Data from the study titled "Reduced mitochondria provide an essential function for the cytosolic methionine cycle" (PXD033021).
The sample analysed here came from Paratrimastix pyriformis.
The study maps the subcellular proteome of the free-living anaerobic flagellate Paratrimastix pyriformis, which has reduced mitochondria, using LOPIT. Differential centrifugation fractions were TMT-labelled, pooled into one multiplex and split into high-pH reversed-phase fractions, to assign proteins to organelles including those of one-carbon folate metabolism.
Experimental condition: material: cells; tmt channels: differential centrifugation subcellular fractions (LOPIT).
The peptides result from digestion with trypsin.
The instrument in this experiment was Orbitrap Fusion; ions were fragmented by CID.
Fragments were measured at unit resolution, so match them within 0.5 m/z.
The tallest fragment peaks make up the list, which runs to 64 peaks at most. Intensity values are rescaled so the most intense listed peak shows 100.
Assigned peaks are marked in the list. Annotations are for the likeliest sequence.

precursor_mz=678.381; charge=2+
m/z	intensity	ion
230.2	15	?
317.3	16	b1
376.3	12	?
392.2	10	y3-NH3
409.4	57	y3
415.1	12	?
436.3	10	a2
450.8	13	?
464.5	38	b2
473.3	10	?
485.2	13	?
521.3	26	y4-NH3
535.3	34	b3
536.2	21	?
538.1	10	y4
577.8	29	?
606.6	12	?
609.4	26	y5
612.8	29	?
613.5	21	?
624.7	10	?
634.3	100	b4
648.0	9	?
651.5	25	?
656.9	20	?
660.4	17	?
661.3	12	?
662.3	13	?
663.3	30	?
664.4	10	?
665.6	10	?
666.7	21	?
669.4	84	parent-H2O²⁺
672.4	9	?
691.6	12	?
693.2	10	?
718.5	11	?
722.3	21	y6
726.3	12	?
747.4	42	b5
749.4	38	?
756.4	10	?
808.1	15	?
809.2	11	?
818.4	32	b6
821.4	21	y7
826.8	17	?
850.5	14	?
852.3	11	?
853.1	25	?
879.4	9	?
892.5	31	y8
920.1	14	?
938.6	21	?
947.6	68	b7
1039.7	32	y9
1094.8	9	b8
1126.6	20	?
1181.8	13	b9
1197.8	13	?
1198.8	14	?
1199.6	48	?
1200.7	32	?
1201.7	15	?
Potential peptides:
  [TMT6plex]-SFAVIAEFSR, 99%
Formula: C60[13C]4H99N14[15N]O17 | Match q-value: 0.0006 | Protein match: CNH domain-containing protein (PAPYR_4452, A0ABQ8UPQ9) | Protein's organism: Paratrimastix pyriformis | Order taken from the database: none